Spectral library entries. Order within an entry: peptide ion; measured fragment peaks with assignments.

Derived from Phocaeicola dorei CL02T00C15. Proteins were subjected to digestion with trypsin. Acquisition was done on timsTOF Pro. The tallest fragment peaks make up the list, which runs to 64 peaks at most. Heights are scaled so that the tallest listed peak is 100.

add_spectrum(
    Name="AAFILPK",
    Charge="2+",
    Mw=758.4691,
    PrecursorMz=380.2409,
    mz=[209.1332,211.1435,244.1617,245.1276,261.6695,273.8785,285.1884,294.1561,294.1967,305.2104,318.1455,322.2011,325.2248,339.1806,339.2038,339.2387,354.2436,357.1719,357.2448,358.2556,367.1813,385.2492,386.2574,387.2017,389.2090,401.1844,404.2336,407.2369,407.2688,408.2479,409.1580,411.2149,435.2352,437.2211,445.1268,454.2674,470.3343,488.2937,498.2709,501.2328,504.2254,516.2917,529.3762,547.2851,573.3200,590.3575,597.2779,614.3442,617.4003,618.4182,619.3143,619.4002,623.3223,642.3343,645.3642,646.2553,646.3356,665.3790,688.4397,689.4545,694.3294,707.3586,755.4291,791.2866],
    intensity=[19,19,36,11,38,8,9,15,12,17,21,19,26,21,20,9,11,26,51,22,17,19,15,27,14,14,8,19,7,15,12,23,23,8,19,16,65,9,16,21,16,20,22,7,27,15,14,13,100,52,10,30,6,18,18,4,19,10,52,33,21,19,20,15],
    label=["","","y2","","","","","","","","","","","","","y3-H2O","","","y3","","","","","","","","","","","","","","","","","","y4","","","","","","","","","","","","y5","","","","","","","","","","y6","","","","",""]
)
Assignment confidence: 99%